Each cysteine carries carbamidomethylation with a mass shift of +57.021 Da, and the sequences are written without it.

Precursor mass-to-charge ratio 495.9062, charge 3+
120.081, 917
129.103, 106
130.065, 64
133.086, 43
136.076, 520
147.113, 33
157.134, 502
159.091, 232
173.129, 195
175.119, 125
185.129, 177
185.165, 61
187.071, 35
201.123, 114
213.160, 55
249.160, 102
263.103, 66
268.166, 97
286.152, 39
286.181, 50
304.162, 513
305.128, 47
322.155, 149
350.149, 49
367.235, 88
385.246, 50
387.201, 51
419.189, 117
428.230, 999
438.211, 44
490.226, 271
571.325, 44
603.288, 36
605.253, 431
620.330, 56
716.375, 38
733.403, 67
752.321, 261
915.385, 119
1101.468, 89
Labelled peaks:
175.119	y1 +R
304.162	y2 +E
419.189	y3 +D
490.226	y4 +A
605.253	y5 +D
752.321	y6 +F
915.385	y7 +Y
1101.468	y8 +W
185.129	b2 +AI
385.246	b4 +TV
571.325	b5 +W
286.152	y2-18
268.166	b3-18
367.235	b4-18
716.375	b6-18
157.134	a2
173.129	internal TV-28
187.071	internal DA
201.123	internal TV
263.103	internal FD
322.155	internal WY-28
350.149	internal WY
387.201	internal TVW
120.081	immonium F
136.076	immonium Y
159.091	immonium W
Proposed sequence: AITVWYFDADER (very strong, 99%)
Modifications: none | Molecular formula: C69H96N16O21 | Intensity explained: 75% | From protein: Egl nine homolog 1 (EGLN1, Q9GZT9) | Residues: 385-396 | Observed mass: 1484.697 Da | Residues whose order the peaks leave open: A1-I2, T3-V4

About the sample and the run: Organism(s): Homo sapiens. Sample details: strain: HEK293T; medium: DMEM with 10% fetal calf serum and 2 mM glutamine; method: Q Exactive, HCD, label-free. Fragmentation used: HCD.